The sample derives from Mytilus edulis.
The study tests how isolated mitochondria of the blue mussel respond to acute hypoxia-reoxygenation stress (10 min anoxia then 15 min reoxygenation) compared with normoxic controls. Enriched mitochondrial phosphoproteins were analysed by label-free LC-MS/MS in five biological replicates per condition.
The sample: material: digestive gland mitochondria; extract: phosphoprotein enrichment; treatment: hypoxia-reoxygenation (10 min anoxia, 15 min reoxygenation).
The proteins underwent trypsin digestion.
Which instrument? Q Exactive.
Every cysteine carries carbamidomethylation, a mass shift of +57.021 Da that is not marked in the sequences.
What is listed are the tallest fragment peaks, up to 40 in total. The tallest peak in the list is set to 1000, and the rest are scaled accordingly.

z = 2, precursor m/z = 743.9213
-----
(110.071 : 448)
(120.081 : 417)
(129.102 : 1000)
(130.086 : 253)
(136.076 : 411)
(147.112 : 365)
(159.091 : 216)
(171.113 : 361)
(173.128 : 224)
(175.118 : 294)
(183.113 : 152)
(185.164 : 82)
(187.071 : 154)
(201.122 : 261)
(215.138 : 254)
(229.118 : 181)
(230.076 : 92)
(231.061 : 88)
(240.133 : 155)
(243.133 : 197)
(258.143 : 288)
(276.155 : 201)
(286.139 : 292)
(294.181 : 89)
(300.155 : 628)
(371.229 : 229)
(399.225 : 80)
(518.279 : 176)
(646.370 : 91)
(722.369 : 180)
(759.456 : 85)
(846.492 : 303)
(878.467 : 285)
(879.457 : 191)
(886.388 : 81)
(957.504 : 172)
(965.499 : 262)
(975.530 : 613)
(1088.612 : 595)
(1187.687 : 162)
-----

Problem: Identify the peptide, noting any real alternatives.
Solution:
1. LGEVLESLKLEEK, almost certain

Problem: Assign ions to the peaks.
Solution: y1-H2O 129.102, b3 300.155, y8 975.530, y9 1088.612, y1 147.112, b2 171.113, y7 846.492, int GEV 286.139, y2-H2O 258.143, int SL 201.122, int LE-CO 215.138, y1-NH3 130.086, y6-H2O++ 371.229, int SL-CO 173.128, y2 276.155, int LE 243.133, int EV 229.118, y4 518.279, y10 1187.687, int GE 187.071, int SL-H2O 183.113, y5 646.370, y6 759.456, b4 399.225